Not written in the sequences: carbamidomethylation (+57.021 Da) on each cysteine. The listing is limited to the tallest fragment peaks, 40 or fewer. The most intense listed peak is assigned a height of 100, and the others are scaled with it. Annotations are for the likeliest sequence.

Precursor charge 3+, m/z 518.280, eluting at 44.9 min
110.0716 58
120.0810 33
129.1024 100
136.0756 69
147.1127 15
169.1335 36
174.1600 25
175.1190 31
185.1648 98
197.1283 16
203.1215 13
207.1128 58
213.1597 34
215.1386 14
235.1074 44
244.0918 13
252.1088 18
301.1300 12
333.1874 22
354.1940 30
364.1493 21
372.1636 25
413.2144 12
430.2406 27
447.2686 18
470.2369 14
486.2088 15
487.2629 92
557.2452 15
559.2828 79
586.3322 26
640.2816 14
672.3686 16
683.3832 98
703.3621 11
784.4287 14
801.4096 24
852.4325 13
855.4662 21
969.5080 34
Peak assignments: y1+ 175.1190 | y3+ 333.1874 | y4+ 430.2406 | y5+ 487.2629 | y6+ 586.3322 | y7+ 683.3832 | y8+ 784.4287 | y9+ 855.4662 | y10+ 969.5080 | b2+ 213.1597 | y4-NH3+ 413.2144 | y4-NH3++ 207.1128 | y5-NH3+ 470.2369 | b8-H2O+ 852.4325 | a2+ 185.1648 | PV-CO internal 169.1335 | PV internal 197.1283 | AY internal 235.1074 | HN internal 252.1088 | YH internal 301.1300 | AYH internal 372.1636 | AYHN internal 486.2088 | immonium H 110.0716 | immonium Y 136.0756
Match: IVAYHNATPVGPGTR - confident, 99%
Modifications: none; Chemical formula: C69H109N21O20; Theoretical neutral mass: 1551.8158 Da; Intensity explained: 67%; Bond coverage: 10 of 14; Measured neutral mass: 1551.818 Da

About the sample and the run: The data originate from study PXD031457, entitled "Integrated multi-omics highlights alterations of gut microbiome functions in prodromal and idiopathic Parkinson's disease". Proteins were cut into peptides with trypsin. Data acquired on Q Exactive HF.